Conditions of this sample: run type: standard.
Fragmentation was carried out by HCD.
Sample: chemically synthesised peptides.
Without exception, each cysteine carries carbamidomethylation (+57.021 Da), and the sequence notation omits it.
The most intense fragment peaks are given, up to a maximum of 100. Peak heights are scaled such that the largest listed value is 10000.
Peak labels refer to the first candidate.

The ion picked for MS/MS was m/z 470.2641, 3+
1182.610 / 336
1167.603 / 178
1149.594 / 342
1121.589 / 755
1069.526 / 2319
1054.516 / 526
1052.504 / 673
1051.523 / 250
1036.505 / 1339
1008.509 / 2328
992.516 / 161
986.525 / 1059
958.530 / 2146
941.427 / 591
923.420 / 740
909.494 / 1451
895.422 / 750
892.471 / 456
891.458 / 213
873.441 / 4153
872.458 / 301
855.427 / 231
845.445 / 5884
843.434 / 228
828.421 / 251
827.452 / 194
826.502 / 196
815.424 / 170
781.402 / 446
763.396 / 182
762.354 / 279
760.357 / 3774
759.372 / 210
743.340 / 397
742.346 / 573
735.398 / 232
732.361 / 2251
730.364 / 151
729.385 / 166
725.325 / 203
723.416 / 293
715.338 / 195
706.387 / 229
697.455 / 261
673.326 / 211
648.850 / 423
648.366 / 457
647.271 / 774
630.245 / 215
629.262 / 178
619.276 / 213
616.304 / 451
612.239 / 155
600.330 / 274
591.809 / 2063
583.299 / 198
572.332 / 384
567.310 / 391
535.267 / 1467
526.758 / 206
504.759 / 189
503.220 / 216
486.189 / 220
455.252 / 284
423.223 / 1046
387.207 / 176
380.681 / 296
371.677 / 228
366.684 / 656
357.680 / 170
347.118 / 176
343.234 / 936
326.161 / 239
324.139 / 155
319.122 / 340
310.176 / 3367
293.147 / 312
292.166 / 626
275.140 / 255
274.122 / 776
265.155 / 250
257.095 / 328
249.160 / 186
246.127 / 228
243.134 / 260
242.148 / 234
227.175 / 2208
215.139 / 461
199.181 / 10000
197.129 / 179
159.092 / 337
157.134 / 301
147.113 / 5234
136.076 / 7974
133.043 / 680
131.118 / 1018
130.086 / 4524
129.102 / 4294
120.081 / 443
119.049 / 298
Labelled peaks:
y1 +K: 147.113
y2 +Y: 310.176
y5 +GSI: 567.310
y6 +R: 723.416
y7 +W: 909.494
y7++: 455.252
y8 +C: 1069.526
y8++: 535.267
y9 +L: 1182.610
y9++: 591.809
b2 +LL: 227.175
b8: 986.525
y1-H2O: 129.102
y1-NH3: 130.086
y2-H2O: 292.166
y2-NH3: 293.147
y6-NH3: 706.387
y7-NH3: 892.471
y8-H2O: 1051.523
y8-NH3: 1052.504
y8-NH3++: 526.758
y9-NH3++: 583.299
a2: 199.181
a8: 958.530
LC-CO internal: 246.127
LC internal: 274.122
CW-CO internal: 319.122
CW internal: 347.118
LLC internal: 387.207
CWR internal: 503.220
LCWR internal: 616.304
imm C(cam): 133.043
imm Y: 136.076
imm W: 159.092
First choice: LLLCWRGSIYK
Conf.: near certain
Bonds covered: 8 of 10 | Precursor neutral mass: 1407.770 Da | Order not shown by the fragments: G7-S8